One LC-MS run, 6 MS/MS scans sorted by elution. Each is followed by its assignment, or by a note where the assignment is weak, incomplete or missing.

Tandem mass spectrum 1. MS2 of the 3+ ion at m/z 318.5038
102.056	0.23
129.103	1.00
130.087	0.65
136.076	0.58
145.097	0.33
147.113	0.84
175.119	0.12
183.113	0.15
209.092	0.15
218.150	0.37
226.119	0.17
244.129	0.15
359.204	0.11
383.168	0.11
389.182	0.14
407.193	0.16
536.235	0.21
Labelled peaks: 129.103 (y1-H2O); 147.113 (y1); 130.087 (y1-NH3); 136.076 (immonium Y); 218.150 (y2); 102.056 (immonium E); 536.235 (b4); 226.119 (b2-H2O); 407.193 (b3); 244.129 (b2); 389.182 (b3-H2O)
Interpretation: DKYEVTAK
Probability: 0.99
Alternatives: none close
Chemical formula: C42H68N10O15
Calculated mass: 952.4866 Da
Precursor mass error: +3.1 ppm

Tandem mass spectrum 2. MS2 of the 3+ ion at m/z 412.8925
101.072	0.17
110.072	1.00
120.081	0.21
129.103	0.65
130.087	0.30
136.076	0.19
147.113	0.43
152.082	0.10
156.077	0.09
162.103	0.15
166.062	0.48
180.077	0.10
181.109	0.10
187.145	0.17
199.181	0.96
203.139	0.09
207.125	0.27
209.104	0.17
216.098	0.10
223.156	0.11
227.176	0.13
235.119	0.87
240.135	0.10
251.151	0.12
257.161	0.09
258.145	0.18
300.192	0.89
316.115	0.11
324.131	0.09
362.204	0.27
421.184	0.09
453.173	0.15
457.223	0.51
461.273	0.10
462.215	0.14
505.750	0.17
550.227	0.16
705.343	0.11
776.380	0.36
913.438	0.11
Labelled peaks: 110.072 (immonium H); 199.181 (a2); 235.119 (internal PH); 129.103 (y1-H2O); 457.223 (y8^2); 147.113 (y1); 130.087 (y1-NH3); 362.204 (y3); 207.125 (internal PH-CO); 258.145 (y2-NH3); 209.104 (internal HA); 505.750 (y9^2); 101.072 (immonium Q); 550.227 (internal PHADE); 453.173 (internal HADE); 227.176 (b2); 316.115 (internal ADE); 705.343 (y6); 913.438 (y8); 216.098 (internal SQ); 461.273 (y4); 181.109 (internal HA-CO); 257.161 (y2-H2O); 324.131 (internal HAD); 421.184 (internal PHAD)
Interpretation: LLPHADEVSQK
Probability: 0.99
Alternatives: none close
Chemical formula: C54H89N15O18
Calculated mass: 1235.6510 Da
Precursor mass error: +3.8 ppm

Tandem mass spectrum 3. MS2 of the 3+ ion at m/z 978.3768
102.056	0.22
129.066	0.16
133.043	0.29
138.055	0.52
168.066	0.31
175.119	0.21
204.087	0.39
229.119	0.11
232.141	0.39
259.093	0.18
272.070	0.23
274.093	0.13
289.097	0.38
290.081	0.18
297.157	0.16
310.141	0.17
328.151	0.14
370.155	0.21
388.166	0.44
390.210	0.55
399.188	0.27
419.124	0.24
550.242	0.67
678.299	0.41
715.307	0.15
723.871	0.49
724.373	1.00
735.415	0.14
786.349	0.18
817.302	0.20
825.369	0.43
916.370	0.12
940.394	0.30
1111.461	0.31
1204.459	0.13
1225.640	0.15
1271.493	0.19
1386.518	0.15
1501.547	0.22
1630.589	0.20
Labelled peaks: 550.242 (y5); 390.210 (y4); 388.166 (b3); 825.369 (y7); 678.299 (y6); 232.141 (y2); 289.097 (b2); 1111.461 (y10); 940.394 (y8); 133.043 (immonium C(cam)); 399.188 (internal PTEA); 419.124 (internal C(cam)EE); 272.070 (b2-NH3); 102.056 (immonium E); 1501.547 (y13); 370.155 (b3-H2O); 175.119 (y1); 1630.589 (y14); 1271.493 (y11); 259.093 (internal EE); 786.349 (b7); 290.081 (internal C(cam)E); 310.141 (internal PTE-H2O); 715.307 (b6); 1386.518 (y12); 328.151 (internal PTE); 1204.459 (b10); 229.119 (internal EV)
Interpretation: QC(cam)VPTEAC(cam)EEVEDDC(cam)GNDFQC(cam)GTGR
Probability: 0.99
Alternatives: none close
Chemical formula: C113H173N35O49S4
Calculated mass: 2932.1004 Da
Precursor mass error: +2.8 ppm

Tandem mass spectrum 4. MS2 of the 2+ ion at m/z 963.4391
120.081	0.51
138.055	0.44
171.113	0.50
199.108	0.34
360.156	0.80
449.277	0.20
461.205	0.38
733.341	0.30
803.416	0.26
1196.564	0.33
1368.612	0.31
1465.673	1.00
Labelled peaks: 1465.673 (y13); 360.156 (internal PFD); 120.081 (immonium F); 171.113 (a2); 461.205 (b4); 199.108 (b2); 1196.564 (y10); 1368.612 (y12); 733.341 (y13^2); 803.416 (y7)
Interpretation: TPFDPGDTYESAFHVSR
Probability: 0.90
Alternatives: none close
Chemical formula: C86H120N22O29
Calculated mass: 1924.8592 Da
Precursor mass error: +2.3 ppm

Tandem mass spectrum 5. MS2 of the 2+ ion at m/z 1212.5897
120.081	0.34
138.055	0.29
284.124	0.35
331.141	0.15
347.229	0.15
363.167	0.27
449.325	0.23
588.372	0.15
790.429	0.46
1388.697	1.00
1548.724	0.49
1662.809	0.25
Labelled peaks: 1388.697 (y13); 1548.724 (y14); 790.429 (y7); 284.124 (b3-H2O); 120.081 (immonium F); 363.167 (internal TFN); 588.372 (y5); 347.229 (y3)
Interpretation: EATFNSLLC(cam)PSDAEVSDQLSLK
Probability: 0.60
Alternatives: none close

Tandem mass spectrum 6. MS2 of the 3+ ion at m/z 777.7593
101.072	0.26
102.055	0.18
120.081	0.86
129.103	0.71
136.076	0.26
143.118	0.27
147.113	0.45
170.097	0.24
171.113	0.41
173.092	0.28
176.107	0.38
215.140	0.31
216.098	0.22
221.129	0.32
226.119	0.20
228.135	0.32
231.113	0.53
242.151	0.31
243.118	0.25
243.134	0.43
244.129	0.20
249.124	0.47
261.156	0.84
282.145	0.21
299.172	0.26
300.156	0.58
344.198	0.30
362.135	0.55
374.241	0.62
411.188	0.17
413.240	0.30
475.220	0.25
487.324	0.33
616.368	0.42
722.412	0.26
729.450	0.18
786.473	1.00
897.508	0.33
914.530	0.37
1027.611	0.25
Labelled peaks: 786.473 (y7); 120.081 (immonium F); 261.156 (y2); 129.103 (y1-H2O); 374.241 (y3); 300.156 (internal LEG); 231.113 (b2-H2O); 249.124 (b2); 147.113 (y1); 243.134 (internal LE); 616.368 (y5); 171.113 (internal GL); 914.530 (y8); 487.324 (y4); 897.508 (y8-NH3); 228.135 (internal NL); 221.129 (a2); 215.140 (internal TL); 242.151 (internal LQ); 413.240 (internal GIEI); 344.198 (b3-H2O); 143.118 (internal GL-CO); 299.172 (internal LQG); 101.072 (immonium Q); 1027.611 (y9); 216.098 (internal TN); 282.145 (internal LEG-H2O); 244.129 (y2-NH3); 102.055 (immonium E); 729.450 (y6)
Interpretation: FTLEGSTNLNGGLLQGIEILNK
Probability: 0.90
Alternatives: none close
Chemical formula: C103H171N27O34
Calculated mass: 2330.2482 Da
Precursor mass error: +3.4 ppm

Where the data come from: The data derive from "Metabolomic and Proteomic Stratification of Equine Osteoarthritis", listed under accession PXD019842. The specimen is from Equus caballus. Sample details: material: synovial fluid; extract: ProteoMiner depleted. Enzymatic digestion was performed using trypsin. Spectrometer: Q Exactive.